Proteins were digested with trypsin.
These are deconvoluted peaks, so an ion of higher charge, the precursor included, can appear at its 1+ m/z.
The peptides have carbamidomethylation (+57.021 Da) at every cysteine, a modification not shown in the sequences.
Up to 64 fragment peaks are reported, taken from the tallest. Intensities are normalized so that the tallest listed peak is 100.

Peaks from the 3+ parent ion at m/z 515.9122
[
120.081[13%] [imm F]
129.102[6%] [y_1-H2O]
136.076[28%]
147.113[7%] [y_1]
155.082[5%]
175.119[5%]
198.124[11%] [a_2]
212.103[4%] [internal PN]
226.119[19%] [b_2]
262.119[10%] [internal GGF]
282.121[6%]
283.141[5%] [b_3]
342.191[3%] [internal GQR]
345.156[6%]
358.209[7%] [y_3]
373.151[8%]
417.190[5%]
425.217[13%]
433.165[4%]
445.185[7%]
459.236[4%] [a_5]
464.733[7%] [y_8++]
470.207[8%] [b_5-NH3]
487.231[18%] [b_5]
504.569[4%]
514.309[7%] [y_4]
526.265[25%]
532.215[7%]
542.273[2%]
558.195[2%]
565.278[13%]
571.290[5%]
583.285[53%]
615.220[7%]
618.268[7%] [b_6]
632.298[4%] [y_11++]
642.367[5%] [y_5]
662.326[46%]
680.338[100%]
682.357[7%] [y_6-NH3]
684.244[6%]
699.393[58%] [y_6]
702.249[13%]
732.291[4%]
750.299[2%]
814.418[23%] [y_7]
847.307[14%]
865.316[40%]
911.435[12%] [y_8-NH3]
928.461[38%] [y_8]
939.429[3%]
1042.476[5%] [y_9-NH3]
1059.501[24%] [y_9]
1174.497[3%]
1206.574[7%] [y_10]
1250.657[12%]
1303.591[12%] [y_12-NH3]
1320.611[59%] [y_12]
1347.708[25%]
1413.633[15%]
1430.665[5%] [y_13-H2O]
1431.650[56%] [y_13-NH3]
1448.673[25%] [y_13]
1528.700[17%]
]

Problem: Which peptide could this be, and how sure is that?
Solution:
- PQGGFMNDGQRPNK (99%)

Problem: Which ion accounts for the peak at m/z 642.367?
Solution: m/z 642.367, ion y_5, the last 5 residues (QRPNK), charge 1+.

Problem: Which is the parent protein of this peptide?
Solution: SFRICE_003466 (SFRICE_003466, A0A2H1V2D8, Spodoptera frugiperda), residues 346 to 359 (other genes whose proteins hold it: 2).

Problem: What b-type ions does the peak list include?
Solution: b2, b3, b5 and b6.

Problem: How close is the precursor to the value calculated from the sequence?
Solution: We calculate m/z 515.9124, so the error is -0.4 ppm.